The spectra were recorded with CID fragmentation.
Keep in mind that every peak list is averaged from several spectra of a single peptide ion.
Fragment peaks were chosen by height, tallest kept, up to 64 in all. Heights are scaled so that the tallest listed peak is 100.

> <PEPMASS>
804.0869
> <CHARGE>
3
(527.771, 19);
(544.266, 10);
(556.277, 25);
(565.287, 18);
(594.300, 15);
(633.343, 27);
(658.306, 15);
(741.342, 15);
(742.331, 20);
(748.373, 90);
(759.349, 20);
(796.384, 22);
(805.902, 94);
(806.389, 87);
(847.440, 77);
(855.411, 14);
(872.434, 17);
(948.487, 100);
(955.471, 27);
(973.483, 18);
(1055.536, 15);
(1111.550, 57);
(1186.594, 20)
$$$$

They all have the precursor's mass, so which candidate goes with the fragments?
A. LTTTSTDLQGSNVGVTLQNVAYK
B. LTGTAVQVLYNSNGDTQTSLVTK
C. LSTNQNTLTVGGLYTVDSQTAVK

C. The counts of b and y ions that match are 0 for A, 0 for B and 12 for C.

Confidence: 0.99
Peak annotations: y6 = 633.34; y7 = 748.37; y8 = 847.44; y9 = 948.49; y10 = 1111.55; y10^2 = 556.28; b5 = 544.27; b6 = 658.31; b7 = 759.35; b8 = 872.43; b9 = 973.48; b12 = 1186.59; b7-H2O = 741.34; b7-NH3 = 742.33; b8-NH3 = 855.41; b9-H2O = 955.47